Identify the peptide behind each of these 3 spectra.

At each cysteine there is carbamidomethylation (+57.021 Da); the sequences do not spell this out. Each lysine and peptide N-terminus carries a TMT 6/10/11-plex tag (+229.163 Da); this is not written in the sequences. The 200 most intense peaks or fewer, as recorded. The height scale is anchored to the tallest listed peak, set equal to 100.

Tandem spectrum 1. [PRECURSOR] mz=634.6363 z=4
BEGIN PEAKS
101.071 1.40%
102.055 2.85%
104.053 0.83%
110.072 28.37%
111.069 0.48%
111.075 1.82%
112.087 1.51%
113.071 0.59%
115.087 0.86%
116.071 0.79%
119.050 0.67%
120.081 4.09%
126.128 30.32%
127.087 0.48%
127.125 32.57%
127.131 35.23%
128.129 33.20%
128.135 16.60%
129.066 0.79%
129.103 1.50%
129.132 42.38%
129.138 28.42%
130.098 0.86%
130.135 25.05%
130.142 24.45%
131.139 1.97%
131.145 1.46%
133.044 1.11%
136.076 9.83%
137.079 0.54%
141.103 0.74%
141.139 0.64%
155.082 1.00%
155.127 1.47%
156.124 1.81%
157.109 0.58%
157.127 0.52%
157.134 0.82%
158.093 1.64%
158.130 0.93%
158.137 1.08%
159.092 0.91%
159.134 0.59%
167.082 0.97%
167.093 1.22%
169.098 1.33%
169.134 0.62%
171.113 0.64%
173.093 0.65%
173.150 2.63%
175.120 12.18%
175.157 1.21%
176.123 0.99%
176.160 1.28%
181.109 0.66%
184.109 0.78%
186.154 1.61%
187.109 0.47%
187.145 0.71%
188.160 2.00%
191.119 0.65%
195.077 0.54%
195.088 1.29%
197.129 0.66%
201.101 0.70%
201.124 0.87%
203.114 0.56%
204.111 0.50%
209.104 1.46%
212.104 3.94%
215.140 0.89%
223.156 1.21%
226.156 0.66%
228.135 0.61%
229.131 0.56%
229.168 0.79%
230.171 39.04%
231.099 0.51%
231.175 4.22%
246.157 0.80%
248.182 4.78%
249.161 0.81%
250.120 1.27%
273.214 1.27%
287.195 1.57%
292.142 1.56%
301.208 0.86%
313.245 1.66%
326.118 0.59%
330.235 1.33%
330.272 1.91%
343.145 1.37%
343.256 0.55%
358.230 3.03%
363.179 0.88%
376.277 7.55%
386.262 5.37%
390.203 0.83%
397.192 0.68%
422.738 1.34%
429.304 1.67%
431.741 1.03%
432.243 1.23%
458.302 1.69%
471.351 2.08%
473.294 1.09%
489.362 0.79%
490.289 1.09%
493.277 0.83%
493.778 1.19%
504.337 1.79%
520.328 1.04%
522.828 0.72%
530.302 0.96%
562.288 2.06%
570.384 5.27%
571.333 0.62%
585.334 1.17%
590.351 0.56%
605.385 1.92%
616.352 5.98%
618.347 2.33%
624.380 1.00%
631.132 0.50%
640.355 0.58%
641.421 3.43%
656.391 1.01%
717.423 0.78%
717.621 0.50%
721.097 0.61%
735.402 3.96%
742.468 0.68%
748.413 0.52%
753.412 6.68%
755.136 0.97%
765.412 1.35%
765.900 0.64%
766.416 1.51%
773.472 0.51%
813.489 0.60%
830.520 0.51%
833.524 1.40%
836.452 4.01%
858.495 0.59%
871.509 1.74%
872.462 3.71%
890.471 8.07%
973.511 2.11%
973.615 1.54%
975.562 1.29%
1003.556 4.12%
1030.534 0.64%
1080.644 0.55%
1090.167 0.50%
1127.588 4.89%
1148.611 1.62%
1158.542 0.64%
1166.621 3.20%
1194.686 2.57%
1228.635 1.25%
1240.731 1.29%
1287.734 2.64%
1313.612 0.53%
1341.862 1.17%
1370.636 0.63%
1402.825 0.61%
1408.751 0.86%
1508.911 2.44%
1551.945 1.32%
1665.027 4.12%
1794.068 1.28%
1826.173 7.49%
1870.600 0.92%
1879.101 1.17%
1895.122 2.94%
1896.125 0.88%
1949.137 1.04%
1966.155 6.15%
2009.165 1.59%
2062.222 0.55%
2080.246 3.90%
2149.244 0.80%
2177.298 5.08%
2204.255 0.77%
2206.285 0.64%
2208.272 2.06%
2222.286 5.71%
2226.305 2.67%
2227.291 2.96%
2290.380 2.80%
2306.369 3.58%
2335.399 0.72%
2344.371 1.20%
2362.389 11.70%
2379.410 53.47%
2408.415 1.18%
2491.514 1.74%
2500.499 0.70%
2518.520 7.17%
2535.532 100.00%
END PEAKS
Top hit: GAVIATELKNNSYKLAR
ID confidence: high, 90%
Mods: only the fixed ones
Intensity explained: 60%
Bonds covered: 12 of 16
Measured neutral mass: 2534.516 Da
Matched peaks:
* 102.055 = imm E
* 112.087 = imm R-17
* 126.128 = tag reporter
* 127.125 = tag reporter
* 127.131 = tag reporter
* 128.129 = tag reporter
* 128.135 = tag reporter
* 129.132 = tag reporter
* 129.138 = tag reporter
* 130.135 = tag reporter
* 130.142 = tag reporter
* 131.139 = tag reporter
* 131.145 = tag reporter
* 136.076 = imm Y
* 137.079 = imm Y isotope
* 157.109 = y1-18
* 158.093 = y1-17
* 175.120 = y1
* 176.123 = y1 isotope
* 229.131 = y2-17
* 230.171 = cleaved tag
* 231.175 = cleaved tag isotope
* 246.157 = y2
* 287.195 = b1
* 330.235 = a2
* 358.230 = b2
* 429.304 = a3
* 570.384 = b4
* 641.421 = b5
* 742.468 = b6
* 871.509 = b7
* 1080.644 = y7
* 1194.686 = y8
* 1341.862 = b9
* 1551.945 = y9
* 1665.027 = y10
* 1794.068 = y11
* 1895.122 = y12
* 1896.125 = y12 isotope
* 1949.137 = y13-17
* 1966.155 = y13
* 2062.222 = y14-17
* 2177.298 = b14
* 2290.380 = b15
* 2535.532 = precursor

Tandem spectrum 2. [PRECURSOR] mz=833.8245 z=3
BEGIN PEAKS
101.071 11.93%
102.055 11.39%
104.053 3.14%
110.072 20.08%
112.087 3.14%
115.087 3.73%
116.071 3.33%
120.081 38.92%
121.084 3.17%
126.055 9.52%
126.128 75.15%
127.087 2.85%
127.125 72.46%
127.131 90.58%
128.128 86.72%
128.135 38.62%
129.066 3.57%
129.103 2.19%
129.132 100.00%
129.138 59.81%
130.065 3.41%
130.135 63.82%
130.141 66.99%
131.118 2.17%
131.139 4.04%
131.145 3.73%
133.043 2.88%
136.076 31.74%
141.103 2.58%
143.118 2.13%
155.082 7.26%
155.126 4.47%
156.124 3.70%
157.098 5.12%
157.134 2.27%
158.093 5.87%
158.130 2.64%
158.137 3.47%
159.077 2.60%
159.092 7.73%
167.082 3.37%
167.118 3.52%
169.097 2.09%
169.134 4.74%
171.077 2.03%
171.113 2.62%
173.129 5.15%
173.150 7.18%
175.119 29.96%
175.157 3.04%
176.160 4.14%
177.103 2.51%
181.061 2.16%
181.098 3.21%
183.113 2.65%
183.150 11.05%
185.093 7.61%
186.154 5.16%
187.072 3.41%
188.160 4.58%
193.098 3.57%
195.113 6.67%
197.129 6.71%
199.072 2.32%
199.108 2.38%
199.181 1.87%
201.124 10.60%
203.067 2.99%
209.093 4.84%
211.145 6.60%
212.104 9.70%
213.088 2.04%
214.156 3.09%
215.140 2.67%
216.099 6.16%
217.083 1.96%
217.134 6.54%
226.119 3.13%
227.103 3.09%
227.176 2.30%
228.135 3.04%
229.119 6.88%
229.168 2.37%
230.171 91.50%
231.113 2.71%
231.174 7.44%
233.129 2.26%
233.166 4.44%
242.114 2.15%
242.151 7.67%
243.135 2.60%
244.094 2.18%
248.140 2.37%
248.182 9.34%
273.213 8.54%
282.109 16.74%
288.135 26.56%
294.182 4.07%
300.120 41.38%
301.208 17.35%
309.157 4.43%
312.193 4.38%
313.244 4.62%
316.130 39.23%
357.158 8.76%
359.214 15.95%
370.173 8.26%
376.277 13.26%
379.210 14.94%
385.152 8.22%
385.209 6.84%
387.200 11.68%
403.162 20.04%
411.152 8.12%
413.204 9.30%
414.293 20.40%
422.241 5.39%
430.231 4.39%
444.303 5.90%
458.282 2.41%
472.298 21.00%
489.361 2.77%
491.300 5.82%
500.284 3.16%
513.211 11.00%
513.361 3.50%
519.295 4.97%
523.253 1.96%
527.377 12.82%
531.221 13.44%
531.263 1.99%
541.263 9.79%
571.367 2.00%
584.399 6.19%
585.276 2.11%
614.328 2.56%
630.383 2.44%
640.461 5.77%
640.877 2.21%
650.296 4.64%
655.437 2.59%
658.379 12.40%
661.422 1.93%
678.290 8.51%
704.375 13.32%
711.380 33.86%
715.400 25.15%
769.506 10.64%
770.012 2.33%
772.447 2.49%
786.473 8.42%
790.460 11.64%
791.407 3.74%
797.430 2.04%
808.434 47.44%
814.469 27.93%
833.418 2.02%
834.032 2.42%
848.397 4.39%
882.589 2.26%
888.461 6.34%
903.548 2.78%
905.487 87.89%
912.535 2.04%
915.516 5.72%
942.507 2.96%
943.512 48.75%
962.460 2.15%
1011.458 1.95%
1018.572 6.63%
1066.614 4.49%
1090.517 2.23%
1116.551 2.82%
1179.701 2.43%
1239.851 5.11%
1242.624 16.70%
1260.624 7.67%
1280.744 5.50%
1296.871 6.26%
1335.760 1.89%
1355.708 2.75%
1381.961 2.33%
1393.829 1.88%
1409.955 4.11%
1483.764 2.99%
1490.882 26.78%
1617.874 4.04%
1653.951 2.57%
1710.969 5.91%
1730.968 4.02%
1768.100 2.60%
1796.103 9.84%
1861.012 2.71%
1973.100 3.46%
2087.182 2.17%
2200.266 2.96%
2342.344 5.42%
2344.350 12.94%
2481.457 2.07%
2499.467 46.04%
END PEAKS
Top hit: ALLLELKGLQEEPVEGFR
ID confidence: very high, 99%
Mods: only the fixed ones
Intensity explained: 48%
Bonds covered: 13 of 17
Measured neutral mass: 2498.452 Da
Matched peaks:
* 101.071 = imm Q
* 102.055 = imm E
* 112.087 = imm R-17
* 120.081 = imm F
* 121.084 = imm F isotope
* 126.128 = tag reporter
* 127.125 = tag reporter
* 127.131 = tag reporter
* 128.128 = tag reporter
* 128.135 = tag reporter
* 129.132 = tag reporter
* 129.138 = tag reporter
* 130.135 = tag reporter
* 130.141 = tag reporter
* 131.139 = tag reporter
* 131.145 = tag reporter
* 158.093 = y1-17
* 175.119 = y1
* 230.171 = cleaved tag
* 231.174 = cleaved tag isotope
* 273.213 = a1
* 301.208 = b1
* 379.210 = y3
* 414.293 = b2
* 527.377 = b3
* 640.461 = b4
* 704.375 = y6
* 769.506 = b5
* 882.589 = b6
* 962.460 = y8
* 1090.517 = y9
* 1239.851 = b7
* 1242.624 = y11-18
* 1260.624 = y11
* 1296.871 = b8
* 1381.961 = a9
* 1409.955 = b9
* 1617.874 = y12
* 1730.968 = y13
* 1768.100 = a12
* 1796.103 = b12
* 1973.100 = y15
* 2499.467 = precursor

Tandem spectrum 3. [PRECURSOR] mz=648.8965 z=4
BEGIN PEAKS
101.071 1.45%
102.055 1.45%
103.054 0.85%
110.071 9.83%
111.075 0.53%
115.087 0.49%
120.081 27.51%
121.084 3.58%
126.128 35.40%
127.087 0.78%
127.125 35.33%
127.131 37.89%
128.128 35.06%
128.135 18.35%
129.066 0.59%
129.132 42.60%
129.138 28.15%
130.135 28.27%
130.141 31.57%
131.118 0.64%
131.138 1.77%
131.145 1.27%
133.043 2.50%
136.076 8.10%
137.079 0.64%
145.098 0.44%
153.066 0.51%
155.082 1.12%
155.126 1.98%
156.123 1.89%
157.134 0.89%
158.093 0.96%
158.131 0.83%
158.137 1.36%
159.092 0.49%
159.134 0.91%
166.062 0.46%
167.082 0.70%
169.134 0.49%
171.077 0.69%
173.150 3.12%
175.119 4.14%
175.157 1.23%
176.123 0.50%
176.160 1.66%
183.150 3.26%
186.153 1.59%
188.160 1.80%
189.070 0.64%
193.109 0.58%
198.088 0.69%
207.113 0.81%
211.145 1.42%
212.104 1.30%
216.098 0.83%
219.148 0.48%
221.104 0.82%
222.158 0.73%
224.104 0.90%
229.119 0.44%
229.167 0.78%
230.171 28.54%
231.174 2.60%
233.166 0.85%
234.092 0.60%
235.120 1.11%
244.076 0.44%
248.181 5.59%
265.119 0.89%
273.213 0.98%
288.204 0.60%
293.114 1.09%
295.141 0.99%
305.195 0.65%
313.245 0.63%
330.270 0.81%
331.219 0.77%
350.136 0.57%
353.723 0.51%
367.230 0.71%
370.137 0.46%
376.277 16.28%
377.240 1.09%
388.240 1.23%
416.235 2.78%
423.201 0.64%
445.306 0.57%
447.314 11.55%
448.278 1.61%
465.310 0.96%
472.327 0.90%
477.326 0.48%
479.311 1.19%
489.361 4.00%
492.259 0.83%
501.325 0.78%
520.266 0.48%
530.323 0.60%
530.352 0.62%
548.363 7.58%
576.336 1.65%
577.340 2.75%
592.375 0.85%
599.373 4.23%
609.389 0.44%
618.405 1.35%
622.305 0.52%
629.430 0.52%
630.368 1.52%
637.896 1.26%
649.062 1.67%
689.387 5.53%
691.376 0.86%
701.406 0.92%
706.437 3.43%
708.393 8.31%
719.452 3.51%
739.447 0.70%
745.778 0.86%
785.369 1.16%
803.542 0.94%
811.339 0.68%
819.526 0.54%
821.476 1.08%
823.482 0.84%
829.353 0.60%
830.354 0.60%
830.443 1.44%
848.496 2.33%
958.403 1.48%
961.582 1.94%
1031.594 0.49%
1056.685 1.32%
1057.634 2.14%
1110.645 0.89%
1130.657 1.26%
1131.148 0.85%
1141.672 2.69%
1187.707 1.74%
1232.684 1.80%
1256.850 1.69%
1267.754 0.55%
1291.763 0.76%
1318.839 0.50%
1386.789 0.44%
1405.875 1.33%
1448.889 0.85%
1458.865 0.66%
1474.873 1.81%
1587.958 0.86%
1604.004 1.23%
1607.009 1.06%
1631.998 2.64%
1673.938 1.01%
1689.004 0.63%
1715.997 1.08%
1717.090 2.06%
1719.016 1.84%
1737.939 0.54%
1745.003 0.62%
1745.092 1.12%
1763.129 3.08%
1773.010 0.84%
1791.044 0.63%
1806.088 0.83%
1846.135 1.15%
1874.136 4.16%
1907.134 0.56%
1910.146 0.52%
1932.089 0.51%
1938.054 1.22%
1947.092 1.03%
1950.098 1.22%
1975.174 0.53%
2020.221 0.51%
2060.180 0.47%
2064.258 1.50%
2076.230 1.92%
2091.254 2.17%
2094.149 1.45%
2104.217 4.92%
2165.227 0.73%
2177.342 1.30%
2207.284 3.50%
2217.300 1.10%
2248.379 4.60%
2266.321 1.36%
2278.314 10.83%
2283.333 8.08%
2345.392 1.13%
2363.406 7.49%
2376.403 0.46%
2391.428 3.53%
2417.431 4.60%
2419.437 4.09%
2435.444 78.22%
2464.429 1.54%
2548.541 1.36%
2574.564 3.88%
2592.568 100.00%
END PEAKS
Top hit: DALTAEKSKIETEIK
ID confidence: high, 90%
Mods: only the fixed ones
Intensity explained: 58%
Bonds covered: 14 of 14
Measured neutral mass: 2591.557 Da
Matched peaks:
* 102.055 = imm E
* 126.128 = tag reporter
* 127.125 = tag reporter
* 127.131 = tag reporter
* 128.128 = tag reporter
* 128.135 = tag reporter
* 129.132 = tag reporter
* 129.138 = tag reporter
* 130.135 = tag reporter
* 130.141 = tag reporter
* 131.138 = tag reporter
* 131.145 = tag reporter
* 230.171 = cleaved tag
* 231.174 = cleaved tag isotope
* 376.277 = y1
* 388.240 = a2
* 416.235 = b2
* 489.361 = y2
* 501.325 = a3
* 618.405 = y3
* 630.368 = b4
* 701.406 = b5
* 719.452 = y4
* 830.443 = b6
* 848.496 = y5
* 961.582 = y6
* 1187.707 = b7
* 1318.839 = y7
* 1405.875 = y8
* 1604.004 = a9
* 1631.998 = b9
* 1717.090 = a10
* 1745.092 = b10
* 1763.129 = y9
* 1846.135 = a11
* 1874.136 = b11
* 1975.174 = b12
* 2064.258 = y12
* 2076.230 = a13
* 2104.217 = b13
* 2177.342 = y13
* 2217.300 = b14
* 2248.379 = y14
* 2592.568 = precursor

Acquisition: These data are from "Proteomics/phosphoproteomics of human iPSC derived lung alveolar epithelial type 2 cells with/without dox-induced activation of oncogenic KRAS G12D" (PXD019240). Sample source (organism): Homo sapiens. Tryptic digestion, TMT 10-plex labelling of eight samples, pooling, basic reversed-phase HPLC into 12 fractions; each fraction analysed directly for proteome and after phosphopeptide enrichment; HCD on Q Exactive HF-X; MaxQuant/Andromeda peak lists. Proteins were cut into peptides with trypsin. Mass spectrometer: Q Exactive HF-X. Charge deconvolution was applied to those fragments whose charge was readable.